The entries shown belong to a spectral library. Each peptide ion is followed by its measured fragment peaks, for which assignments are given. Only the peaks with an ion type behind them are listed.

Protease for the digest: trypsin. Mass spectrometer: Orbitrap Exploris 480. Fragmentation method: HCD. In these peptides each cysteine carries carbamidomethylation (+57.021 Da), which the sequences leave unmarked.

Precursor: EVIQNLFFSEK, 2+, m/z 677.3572
120.08 ... 100 [imm F]
129.10 ... 54 [y1-H2O]
130.09 ... 13 [y1-NH3]
147.11 ... 32 [y1]
201.12 ... 47 [a2]
229.12 ... 31 [b2]
510.26 ... 11 [y4]
657.32 ... 11 [y5]
884.44 ... 12 [y7]
995.48 ... 12 [y8-NH3]
1012.50 ... 15 [y8]
1125.58 ... 11 [y9]
Certainty: 99%

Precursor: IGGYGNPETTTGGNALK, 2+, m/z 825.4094
129.10 ... 12 [y1-H2O]
130.09 ... 4 [y1-NH3]
136.08 ... 25 [imm Y]
147.11 ... 10 [y1]
171.11 ... 4 [b2]
193.10 ... 9 [int GY-CO]
199.11 ... 4 [int PE-CO]
221.09 ... 6 [int GY]
227.10 ... 7 [int PE]
228.13 ... 14 [b3]
260.19 ... 4 [y2]
278.11 ... 5 [int GGY]
328.15 ... 5 [int PET]
331.23 ... 3 [y3]
335.13 ... 11 [int YGN]
420.22 ... 4 [a5]
448.21 ... 3 [b5]
502.29 ... 4 [y5]
535.77 ... 3 [y11-H2O++]
536.27 ... 4 [y11-NH3++]
544.78 ... 9 [y11++]
559.32 ... 10 [y6]
562.26 ... 8 [b6]
660.37 ... 11 [y7]
761.41 ... 16 [y8]
862.46 ... 18 [y9]
991.50 ... 11 [y10]
1070.53 ... 6 [y11-H2O]
1071.52 ... 6 [y11-NH3]
1088.55 ... 100 [y11]
1259.62 ... 16 [y13]
Certainty: 99%

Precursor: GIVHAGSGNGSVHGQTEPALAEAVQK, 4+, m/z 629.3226
110.07 ... 55 [imm H]
129.10 ... 63 [y1-H2O]
130.09 ... 15 [y1-NH3]
141.10 ... 21 [int PA-CO]
143.12 ... 24 [a2]
147.11 ... 30 [y1]
157.13 ... 22 [int AL-CO]
169.10 ... 29 [int PA]
171.11 ... 22 [b2]
185.13 ... 18 [int AL]
185.16 ... 22 [int IV-CO]
201.09 ... 13 [int AE]
213.16 ... 16 [int IV]
257.16 ... 15 [y2-H2O]
258.14 ... 18 [y2-NH3]
275.17 ... 21 [y2]
407.24 ... 18 [b4]
445.28 ... 20 [y4]
463.77 ... 26 [y9++]
478.28 ... 19 [b5]
574.32 ... 27 [y5]
645.35 ... 60 [y6]
679.83 ... 20 [b15++]
721.34 ... 27 [b16-H2O++]
730.35 ... 26 [b16++]
731.37 ... 12 [y14-NH3++]
758.44 ... 100 [y7]
785.87 ... 19 [b17-H2O++]
786.37 ... 23 [b17-NH3++]
794.87 ... 65 [b17++]
829.48 ... 20 [y8]
878.92 ... 28 [b19++]
926.52 ... 24 [y9]
Certainty: 99%